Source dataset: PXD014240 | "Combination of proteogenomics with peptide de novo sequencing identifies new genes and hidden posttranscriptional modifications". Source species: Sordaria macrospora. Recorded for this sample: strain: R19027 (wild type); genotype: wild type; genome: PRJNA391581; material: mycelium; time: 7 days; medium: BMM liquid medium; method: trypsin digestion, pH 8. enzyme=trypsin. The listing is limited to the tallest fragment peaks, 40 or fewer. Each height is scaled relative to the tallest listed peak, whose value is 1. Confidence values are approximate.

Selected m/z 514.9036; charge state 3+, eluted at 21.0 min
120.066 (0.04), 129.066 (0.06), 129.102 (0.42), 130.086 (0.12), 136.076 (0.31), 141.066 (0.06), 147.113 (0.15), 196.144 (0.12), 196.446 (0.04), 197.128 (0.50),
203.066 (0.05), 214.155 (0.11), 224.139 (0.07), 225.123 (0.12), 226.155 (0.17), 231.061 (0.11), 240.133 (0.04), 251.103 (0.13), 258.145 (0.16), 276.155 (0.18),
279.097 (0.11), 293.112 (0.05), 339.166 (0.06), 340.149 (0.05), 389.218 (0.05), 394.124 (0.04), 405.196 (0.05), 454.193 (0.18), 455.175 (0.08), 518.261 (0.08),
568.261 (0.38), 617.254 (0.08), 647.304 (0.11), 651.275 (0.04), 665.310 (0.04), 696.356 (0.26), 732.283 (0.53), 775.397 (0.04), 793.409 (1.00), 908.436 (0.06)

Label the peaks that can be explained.
y1 +K at 147.113 | y2 +E at 276.155 | y3 +E at 405.196 | y4 +Y at 568.261 | y5 +K at 696.356 | y6 +P at 793.409 | y7 +D at 908.436 | y10^2 +DDY at 651.275 | y1-18 at 129.102 | y1-17 at 130.086 | y2-18 at 258.145 | y6-18 at 775.397 | b2-18 at 224.139 | b2-17 at 225.123 | b3-18 at 339.166 | b3-17 at 340.149 | b4-18 at 454.193 | b4-17 at 455.175 | b5-18 at 617.254 | b6-18 at 732.283 | a2 at 214.155 | internal DD-28 at 203.066 | internal PK at 226.155 | internal DD at 231.061 | internal DY-28 at 251.103 | internal DY at 279.097 | internal YE at 293.112 | internal PKY at 389.218 | internal DDY at 394.124 | internal PKYE at 518.261 | internal PKYEE at 647.304 | immonium Y at 136.076

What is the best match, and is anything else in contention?
QLDDYDPKYEEK (99%)

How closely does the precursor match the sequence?
The error is +0.3 ppm relative to the theoretical m/z of 514.9035.

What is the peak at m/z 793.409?
The ion y6 accounts for m/z 793.409: the last 6 residues (PKYEEK), charge 1+.

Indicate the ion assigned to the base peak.
The annotation at m/z 793.409 is y6, which stands for the last 6 residues (PKYEEK), charge 1+.

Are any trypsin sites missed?
1 altogether: after K8.